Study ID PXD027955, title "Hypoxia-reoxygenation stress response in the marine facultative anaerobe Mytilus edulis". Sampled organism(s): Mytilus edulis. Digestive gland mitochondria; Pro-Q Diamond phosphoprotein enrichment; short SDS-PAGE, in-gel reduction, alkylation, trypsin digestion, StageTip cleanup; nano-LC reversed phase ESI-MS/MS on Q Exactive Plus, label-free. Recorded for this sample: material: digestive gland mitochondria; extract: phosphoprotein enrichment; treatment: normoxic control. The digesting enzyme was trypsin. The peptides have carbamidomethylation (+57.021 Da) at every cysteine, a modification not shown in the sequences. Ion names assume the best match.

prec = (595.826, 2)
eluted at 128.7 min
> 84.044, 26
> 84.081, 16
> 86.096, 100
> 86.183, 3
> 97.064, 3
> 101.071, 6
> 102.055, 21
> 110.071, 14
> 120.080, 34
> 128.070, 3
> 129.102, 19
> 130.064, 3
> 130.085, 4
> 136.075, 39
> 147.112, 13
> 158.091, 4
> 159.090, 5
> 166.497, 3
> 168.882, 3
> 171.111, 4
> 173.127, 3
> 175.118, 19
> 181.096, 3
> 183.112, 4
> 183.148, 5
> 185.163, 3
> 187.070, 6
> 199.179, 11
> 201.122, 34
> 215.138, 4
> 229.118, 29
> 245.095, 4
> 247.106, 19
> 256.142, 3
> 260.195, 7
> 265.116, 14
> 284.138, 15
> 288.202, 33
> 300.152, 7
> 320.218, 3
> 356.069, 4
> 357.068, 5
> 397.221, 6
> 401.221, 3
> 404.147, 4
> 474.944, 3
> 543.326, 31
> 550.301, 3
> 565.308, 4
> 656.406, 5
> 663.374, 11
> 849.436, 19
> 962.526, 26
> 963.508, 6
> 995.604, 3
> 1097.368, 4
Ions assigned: y1+ +R = 175.12, y2+ +I = 288.20, y4+ +FD = 550.30, y5+ +L = 663.37, y7+ +GE = 849.44, y8+ +L = 962.53, b2+ +VE = 229.12, y1-NH3+ = 158.09, a2+ = 201.12, internal LG = 171.11, internal GE = 187.07, internal ELG = 300.15, immonium E-H2O = 84.04, immonium L/I = 86.10, immonium E = 102.06, immonium F = 120.08
Likeliest peptide: VELGELFDIR
Confidence: almost certain, 99%
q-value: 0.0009; Source protein: DUF885 domain-containing protein (MEDL_157, A0A8S3PLY4); Protein positions: 256-265; Neutral mass: 1189.637 Da